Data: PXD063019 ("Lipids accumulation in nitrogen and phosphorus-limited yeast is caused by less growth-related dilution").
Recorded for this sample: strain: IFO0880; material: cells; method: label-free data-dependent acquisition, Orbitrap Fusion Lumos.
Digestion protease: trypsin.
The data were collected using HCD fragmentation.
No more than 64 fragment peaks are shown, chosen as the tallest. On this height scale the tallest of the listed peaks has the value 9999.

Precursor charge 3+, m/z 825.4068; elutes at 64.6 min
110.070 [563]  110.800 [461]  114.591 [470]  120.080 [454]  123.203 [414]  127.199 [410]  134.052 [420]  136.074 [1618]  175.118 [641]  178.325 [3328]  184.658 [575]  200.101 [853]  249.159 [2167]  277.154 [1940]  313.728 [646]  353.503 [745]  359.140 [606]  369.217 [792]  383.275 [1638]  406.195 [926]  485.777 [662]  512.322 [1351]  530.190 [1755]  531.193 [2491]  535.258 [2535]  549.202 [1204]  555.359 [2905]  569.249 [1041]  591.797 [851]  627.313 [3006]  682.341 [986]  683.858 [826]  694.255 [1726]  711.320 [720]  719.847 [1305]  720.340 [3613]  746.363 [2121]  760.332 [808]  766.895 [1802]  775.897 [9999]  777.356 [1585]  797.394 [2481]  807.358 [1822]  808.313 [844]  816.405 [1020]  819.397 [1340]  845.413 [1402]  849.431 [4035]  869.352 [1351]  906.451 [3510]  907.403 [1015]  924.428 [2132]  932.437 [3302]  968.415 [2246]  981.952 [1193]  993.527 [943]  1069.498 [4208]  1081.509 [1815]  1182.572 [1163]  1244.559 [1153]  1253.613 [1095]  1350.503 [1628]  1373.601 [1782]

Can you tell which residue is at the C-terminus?
That is arginine (R).

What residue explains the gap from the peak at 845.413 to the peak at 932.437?
With a residue mass of 87.032, serine (S) matches the gap of 87.024.

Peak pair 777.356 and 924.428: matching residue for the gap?
It works out to 147.072, which fits phenylalanine (F) (residue mass 147.068).

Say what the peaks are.
imm(H) = 110.070, imm(F) = 120.080, y1 = 175.118, b3 = 383.275, b4 = 512.322, y9++ = 535.258, y10++ = 591.797, y11++ = 627.313, y12++ = 683.858, b6-NH3 = 760.332, y14-H2O++ = 766.895, y14++ = 775.897, b6 = 777.356, p-H2O+++ = 819.397, y7 = 845.413, y15++ = 849.431, y16++ = 906.451, b7-NH3 = 907.403, b7 = 924.428, y8 = 932.437, y17++ = 981.952, y9 = 1069.498, y10 = 1182.572, y11 = 1253.613

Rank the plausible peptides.
LLREC(triox)NFPSIAIHSGLNQEER (good)

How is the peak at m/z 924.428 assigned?
You are looking at b7 at m/z 924.428, which corresponds to the first 7 residues (LLRECNF), charge 1+.

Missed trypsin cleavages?
Yes; the enzyme missed 1, after R3.

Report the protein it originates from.
ATP-dependent RNA helicase SUB2 (RHTO0S_05e02608g, A0A061B046, Rhodotorula toruloides), residues 321 to 341 (other genes whose proteins hold it: 3).

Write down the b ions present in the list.
b3, b4, b6 and b7.